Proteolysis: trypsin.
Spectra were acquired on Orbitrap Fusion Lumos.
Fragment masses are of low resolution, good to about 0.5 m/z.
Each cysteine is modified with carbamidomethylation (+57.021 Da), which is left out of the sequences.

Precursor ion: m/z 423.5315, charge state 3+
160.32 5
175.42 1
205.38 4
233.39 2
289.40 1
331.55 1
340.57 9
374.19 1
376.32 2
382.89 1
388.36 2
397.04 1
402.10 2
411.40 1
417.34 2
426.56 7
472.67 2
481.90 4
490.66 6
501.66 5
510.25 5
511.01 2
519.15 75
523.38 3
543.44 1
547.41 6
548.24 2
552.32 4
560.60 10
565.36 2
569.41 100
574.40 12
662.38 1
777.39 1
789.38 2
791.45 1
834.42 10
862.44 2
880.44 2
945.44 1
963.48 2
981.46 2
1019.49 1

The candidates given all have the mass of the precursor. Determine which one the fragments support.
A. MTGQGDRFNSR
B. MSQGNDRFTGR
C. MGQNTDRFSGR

Candidate A: MTGQGDRFNSR.

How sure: high
Peaks accounted for:
| m/z | ion |
|---|---|
| 569.41 | y10++ |
| 519.15 | y9++ |
| 560.60 | y10-H2O++ or y10-NH3++ |
| 834.42 | y7-NH3 |
| 426.56 | y7++ |
| 490.66 | y8++ |
| 523.38 | y4 |
| 417.34 | y7-H2O++ |